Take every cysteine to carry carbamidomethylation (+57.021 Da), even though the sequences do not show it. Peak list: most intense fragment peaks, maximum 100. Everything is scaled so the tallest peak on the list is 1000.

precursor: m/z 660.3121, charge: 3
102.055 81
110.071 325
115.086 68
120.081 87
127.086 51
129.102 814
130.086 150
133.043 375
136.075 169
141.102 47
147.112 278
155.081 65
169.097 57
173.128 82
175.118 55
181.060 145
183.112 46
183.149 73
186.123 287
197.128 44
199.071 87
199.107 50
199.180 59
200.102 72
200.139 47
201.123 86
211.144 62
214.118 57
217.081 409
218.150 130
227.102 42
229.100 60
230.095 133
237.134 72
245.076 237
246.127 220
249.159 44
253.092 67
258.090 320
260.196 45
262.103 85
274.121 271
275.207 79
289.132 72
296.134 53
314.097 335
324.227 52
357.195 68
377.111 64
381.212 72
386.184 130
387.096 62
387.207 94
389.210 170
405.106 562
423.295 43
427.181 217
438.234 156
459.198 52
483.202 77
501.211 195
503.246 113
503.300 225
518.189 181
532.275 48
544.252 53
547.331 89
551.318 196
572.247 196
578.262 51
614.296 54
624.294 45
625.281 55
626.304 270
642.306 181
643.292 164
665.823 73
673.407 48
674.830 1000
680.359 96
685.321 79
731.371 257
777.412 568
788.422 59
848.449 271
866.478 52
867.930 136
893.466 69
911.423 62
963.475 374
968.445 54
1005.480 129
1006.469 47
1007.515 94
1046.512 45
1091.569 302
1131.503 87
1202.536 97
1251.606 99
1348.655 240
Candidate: DECLLPCKDAPELGYAK
Certainty: 99%
Modified residues: only the fixed ones; Elemental formula: C85H135N21O29S2; Monoisotopic mass: 1977.9176 Da; Precursor error: -1.6 ppm; Intensity explained: 67%; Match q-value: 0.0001; Species: Homo sapiens; Neutral mass: 1977.914 Da
Ions assigned:
- imm E, 102.055
- y1-H2O+, 129.102
- y1-NH3+, 130.086
- imm C(cam), 133.043
- imm Y, 136.075
- AP-CO internal, 141.102
- y1+, 147.112
- AP internal, 169.097
- LP-CO internal, 183.149
- PE-CO internal, 199.107
- y2-H2O+, 200.139
- y2-NH3+, 201.123
- LP internal, 211.144
- a2+, 217.081
- y2+, 218.150
- PE internal, 227.102
- PC-CO internal, 230.095
- b2+, 245.076
- CL-CO internal, 246.127
- PC internal, 258.090
- CL internal, 274.121
- CK internal, 289.132
- LLP internal, 324.227
- a3+, 377.111
- y3+, 381.212
- PCK internal, 386.184
- b3-H2O+, 387.096
- CLL internal, 387.207
- y7++, 389.210
- b3+, 405.106
- y4+, 438.234
- PCKD internal, 501.211
- b4+, 518.189
- y5+, 551.318
- PCKDA internal, 572.247
- y11++, 626.304
- y12-H2O++, 665.823
- y12++, 674.830
- y6+, 680.359
- y13++, 731.371
- y7+, 777.412
- y8+, 848.449
- y15++, 867.930
- y9+, 963.475
- y10+, 1091.569
- y11+, 1251.606
- y12+, 1348.655

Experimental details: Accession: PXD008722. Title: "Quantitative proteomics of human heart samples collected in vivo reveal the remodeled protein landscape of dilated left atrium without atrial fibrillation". The sample is from Homo sapiens. Recorded for this sample: material: right atrium biopsy; clinical group: mitral valve regurgitation; fraction: 3. Digestion enzyme: trypsin. Measured on Q Exactive (HCD).